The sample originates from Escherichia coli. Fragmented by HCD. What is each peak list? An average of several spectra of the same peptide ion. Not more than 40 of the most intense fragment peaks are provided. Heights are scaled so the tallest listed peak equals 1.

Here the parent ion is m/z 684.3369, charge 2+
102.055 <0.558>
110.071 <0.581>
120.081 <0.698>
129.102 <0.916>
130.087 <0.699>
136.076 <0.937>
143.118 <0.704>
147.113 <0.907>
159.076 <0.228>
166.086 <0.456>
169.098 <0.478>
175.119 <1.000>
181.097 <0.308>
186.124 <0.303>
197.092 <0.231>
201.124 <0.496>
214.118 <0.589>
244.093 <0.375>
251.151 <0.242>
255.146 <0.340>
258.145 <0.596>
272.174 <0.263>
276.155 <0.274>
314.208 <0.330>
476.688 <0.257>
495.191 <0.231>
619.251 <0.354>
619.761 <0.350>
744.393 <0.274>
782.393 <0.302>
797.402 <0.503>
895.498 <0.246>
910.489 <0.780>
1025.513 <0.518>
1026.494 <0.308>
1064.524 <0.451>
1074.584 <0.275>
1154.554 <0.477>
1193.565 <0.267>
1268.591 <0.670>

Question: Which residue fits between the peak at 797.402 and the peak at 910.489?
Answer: Observed 113.087, residue mass 113.084, matched to leucine or isoleucine (L/I).

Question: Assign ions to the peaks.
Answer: immonium E = 102.055, y1-H2O = 129.102, y1-NH3 = 130.087, y1 = 147.113, a2 = 186.124, b2-NH3 = 197.092, b2 = 214.118, y2-H2O = 258.145, y2 = 276.155, LLS internal = 314.208, y7 = 797.402, y8 = 910.489, y9 = 1025.513, y10 = 1154.554, y11 = 1268.591

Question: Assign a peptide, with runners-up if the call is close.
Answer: VNEDLGLLSEEK + a sodium ion in place of a proton (+21.982 Da) (site open) - firm

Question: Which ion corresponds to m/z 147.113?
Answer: m/z 147.113 represents y1, namely the last residue (K), charge 1+.

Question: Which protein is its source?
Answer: Fumarate hydratase class II (fumC, P05042), residues 58 to 69.